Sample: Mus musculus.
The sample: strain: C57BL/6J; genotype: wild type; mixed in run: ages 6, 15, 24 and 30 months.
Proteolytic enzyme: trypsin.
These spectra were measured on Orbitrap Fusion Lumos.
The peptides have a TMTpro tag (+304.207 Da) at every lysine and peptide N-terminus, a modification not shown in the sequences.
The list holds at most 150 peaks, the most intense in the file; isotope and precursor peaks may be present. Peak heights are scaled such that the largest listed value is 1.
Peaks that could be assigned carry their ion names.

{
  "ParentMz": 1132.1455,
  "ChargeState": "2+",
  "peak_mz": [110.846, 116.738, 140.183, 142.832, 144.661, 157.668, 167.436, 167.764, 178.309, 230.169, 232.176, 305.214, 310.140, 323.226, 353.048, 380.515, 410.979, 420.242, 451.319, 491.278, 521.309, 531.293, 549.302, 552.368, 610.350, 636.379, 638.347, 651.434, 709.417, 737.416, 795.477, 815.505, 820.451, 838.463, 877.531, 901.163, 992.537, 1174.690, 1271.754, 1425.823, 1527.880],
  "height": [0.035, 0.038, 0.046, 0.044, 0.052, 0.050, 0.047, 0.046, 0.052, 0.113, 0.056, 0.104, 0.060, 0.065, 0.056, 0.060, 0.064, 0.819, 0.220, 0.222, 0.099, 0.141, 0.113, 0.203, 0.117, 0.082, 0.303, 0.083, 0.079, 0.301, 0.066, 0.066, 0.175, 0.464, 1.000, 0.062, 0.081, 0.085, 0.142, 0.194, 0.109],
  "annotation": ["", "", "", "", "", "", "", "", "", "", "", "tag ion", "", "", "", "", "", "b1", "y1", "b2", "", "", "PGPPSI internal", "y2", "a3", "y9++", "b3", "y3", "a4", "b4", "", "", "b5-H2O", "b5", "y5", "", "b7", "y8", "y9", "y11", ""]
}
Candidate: N(+0.98)AFVTPGPPSIPEVTK
Estimated confidence: high, 99%
Mods: deamidation on N1; Theoretical neutral mass: 2262.2757 Da; Mass error: +0.3 ppm; Intensity explained: 77%; Bond coverage: 11 of 15; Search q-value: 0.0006; Protein match: Titin (Ttn, A2ASS6); Residues: 28850-28865